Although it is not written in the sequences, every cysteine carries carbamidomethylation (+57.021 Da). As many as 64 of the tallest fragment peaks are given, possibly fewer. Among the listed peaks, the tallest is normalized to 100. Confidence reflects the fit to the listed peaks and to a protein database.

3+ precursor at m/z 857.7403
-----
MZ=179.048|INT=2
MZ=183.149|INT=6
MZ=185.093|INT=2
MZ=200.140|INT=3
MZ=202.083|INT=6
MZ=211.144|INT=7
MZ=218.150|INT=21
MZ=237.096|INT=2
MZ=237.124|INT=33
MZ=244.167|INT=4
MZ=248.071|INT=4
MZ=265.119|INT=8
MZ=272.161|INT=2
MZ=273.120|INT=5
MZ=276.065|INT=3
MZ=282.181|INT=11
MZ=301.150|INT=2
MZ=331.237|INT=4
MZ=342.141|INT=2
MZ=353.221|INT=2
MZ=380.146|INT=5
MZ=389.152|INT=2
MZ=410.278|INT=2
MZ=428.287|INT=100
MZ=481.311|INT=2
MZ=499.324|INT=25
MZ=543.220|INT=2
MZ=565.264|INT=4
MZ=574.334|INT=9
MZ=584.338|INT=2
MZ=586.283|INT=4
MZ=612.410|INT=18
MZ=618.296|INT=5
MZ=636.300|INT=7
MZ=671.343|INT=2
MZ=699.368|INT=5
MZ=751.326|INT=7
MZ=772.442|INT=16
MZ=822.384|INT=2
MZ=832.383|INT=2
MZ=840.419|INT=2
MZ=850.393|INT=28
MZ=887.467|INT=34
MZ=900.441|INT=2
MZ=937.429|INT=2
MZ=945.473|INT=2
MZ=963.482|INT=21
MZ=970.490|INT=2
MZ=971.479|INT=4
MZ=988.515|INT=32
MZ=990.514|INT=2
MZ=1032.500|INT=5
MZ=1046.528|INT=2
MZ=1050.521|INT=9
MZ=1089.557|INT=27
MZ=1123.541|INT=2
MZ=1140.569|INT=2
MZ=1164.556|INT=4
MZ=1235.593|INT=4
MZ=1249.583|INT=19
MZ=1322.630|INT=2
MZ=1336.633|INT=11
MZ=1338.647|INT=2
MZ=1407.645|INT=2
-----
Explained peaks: 218.150 -> y(2); 331.237 -> y(3); 428.287 -> y(4); 499.324 -> y(5); 612.410 -> y(6); 772.442 -> y(7); 887.467 -> y(8); 988.515 -> y(9); 1089.557 -> y(10); 1249.583 -> y(11); 1336.633 -> y(12); 265.119 -> b(2); 380.146 -> b(3); 565.264 -> b(5); 636.300 -> b(6); 751.326 -> b(7); 850.393 -> b(8); 963.482 -> b(9); 1050.521 -> b(10); 1164.556 -> b(11); 1235.593 -> b(12); 618.296 -> b(12)^2; 1322.630 -> b(13); 200.140 -> y(2)-18; 410.278 -> y(4)-18; 971.479 -> y(9)-17; 832.383 -> b(8)-18; 945.473 -> b(9)-18; 1032.500 -> b(10)-18; 237.124 -> a(2); 183.149 -> internal PL-28; 202.083 -> internal SN; 211.144 -> internal PL; 248.071 -> internal SC; 273.120 -> internal SNA; 276.065 -> internal N(deam)C; 282.181 -> internal LAP; 301.150 -> internal DGK; 353.221 -> internal APLA; 389.152 -> internal N(deam)CL
Best hit: TYDGKADVISNASCTTN(deam)CLAPLAK
Match confidence: high
Modified residues: deamidation on N17 | Theoretical neutral mass: 2570.1993 Da | Precursor mass error: -0.1 ppm | Bond coverage: 20 of 23 | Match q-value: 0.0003 | Neutral mass: 2570.199 Da

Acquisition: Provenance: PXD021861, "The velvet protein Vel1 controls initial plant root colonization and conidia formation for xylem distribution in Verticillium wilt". Source organism: Verticillium dahliae JR2. Proteins were subjected to digestion with trypsin. The mass spectrometer was Q Exactive HF. Multiply charged fragments may be listed at their singly charged m/z, since the data were charge-deconvoluted.